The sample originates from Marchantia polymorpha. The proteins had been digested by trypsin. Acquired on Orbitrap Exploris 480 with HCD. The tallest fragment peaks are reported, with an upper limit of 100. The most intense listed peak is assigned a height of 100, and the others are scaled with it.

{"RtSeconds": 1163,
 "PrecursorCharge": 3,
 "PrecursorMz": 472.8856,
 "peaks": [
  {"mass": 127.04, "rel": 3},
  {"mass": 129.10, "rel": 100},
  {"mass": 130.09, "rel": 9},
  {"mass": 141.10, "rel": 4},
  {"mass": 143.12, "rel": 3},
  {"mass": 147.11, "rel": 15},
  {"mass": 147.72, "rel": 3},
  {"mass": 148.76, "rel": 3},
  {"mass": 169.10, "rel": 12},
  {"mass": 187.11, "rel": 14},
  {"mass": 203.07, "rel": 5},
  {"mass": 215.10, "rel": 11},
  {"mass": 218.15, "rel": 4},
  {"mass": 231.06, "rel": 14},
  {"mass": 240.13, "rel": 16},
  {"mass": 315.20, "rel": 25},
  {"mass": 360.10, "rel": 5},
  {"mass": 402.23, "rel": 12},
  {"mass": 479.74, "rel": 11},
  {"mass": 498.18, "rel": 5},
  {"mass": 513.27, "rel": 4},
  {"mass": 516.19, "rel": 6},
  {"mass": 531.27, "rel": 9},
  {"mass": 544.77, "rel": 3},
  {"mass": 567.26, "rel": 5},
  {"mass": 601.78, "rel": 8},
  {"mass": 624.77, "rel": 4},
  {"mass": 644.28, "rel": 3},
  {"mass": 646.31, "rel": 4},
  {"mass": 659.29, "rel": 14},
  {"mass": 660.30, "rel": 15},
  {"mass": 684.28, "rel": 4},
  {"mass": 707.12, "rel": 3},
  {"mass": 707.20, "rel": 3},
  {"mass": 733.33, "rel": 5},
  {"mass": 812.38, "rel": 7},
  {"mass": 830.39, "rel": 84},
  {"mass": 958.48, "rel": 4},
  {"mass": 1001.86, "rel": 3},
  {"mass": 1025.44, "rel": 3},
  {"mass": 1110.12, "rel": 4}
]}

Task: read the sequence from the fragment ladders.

Precursor at m/z 472.8856 and 3+, hence neutral mass 1415.635 Da.

y series, read from the C-terminus, beginning at water plus a proton (19.018):
y1 147.11: +128.09 = K
y2 218.15: +71.04 = A
y3 315.20: +97.05 = P
y4 402.23: +87.03 = S
y5 531.27: +129.04 = E
y6 646.31: +115.04 = D
y7 733.33: +87.02 = S
y8 830.39: +97.06 = P
y9 958.48: +128.09 = K
Step from the last y ion to MH+: 458.16 = unidentified residues

Combined: {458.16}KPSDESPAK. These steps give only the mass of each gap.

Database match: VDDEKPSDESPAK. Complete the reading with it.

458.16: VDDE, 458.165 by calculation
The whole peptide comes to 1415.642 Da, against 1415.635 measured.

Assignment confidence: 0.99
Peak labels: 129.10 -> y1-18; 130.09 -> y1-17; 141.10 -> internal PA-28; 147.11 -> y1; 169.10 -> internal PA; 187.11 -> a2; 203.07 -> internal SD; 215.10 -> b2; 218.15 -> y2; 231.06 -> internal DD; 315.20 -> y3; 360.10 -> internal DDE; 402.23 -> y4; 479.74 -> y9^2+; 513.27 -> y5-18; 516.19 -> internal PSDES; 531.27 -> y5; 601.78 -> y11^2+; 646.31 -> y6; 659.29 -> y12^2+; 733.33 -> y7; 812.38 -> y8-18; 830.39 -> y8; 958.48 -> y9